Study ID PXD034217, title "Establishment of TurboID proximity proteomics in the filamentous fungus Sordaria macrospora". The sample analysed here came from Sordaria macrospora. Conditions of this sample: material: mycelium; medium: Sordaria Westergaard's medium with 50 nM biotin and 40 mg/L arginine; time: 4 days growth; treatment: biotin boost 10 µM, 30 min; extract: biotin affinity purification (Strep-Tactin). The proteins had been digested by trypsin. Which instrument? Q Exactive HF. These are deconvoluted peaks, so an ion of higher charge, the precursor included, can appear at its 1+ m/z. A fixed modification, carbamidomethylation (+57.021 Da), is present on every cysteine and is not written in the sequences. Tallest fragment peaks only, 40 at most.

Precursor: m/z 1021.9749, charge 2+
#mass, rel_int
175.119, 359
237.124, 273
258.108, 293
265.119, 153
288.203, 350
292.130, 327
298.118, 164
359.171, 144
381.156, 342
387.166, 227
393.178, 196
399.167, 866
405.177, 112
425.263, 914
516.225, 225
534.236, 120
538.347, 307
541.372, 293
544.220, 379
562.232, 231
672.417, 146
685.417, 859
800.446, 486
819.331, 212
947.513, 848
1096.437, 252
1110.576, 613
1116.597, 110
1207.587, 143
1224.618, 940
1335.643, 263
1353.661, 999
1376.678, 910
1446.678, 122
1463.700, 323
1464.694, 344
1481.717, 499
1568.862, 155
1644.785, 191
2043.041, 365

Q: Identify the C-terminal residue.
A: Arginine, i.e. R.

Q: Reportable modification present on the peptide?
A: Yes, modified as follows: cyclisation to pyroglutamate on the N-terminus.

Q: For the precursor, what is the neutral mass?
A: Neutral mass = 2 × (m/z − 1.00728) = 2041.935 Da.

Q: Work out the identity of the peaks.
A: 175.119 (y1), 288.203 (y2), 425.263 (y3), 538.347 (y4), 685.417 (y5), 800.446 (y6), 947.513 (y7), 1110.576 (y8), 1224.618 (y9), 1353.661 (y10), 1481.717 (y11), 1644.785 (y12), 298.118 (b2), 399.167 (b3), 562.232 (b4), 819.331 (b6), 1096.437 (b8), 1207.587 (y9-17), 1335.643 (y10-18), 1463.700 (y11-18), 1464.694 (y11-17), 381.156 (b3-18), 544.220 (b4-18), 534.236 (a4), 237.124 (internal TY-28), 258.108 (internal QE), 265.119 (internal TY), 292.130 (internal YQ), 393.178 (internal TYQ)

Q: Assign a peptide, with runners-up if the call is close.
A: [Gln->pyro-Glu]-QWTYQENYFDFIHLR (secure)

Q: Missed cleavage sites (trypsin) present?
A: No, none.

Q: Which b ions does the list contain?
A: b2, b3, b4, b6 and b8.

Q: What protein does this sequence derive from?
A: S-adenosyl-L-methionine-dependent methyltransferase (SMACR_09155, A0A8S8ZG61), residues 188 to 202.

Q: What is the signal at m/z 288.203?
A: The peak at m/z 288.203 is the ion y2, which here means the last 2 residues (LR), charge 1+.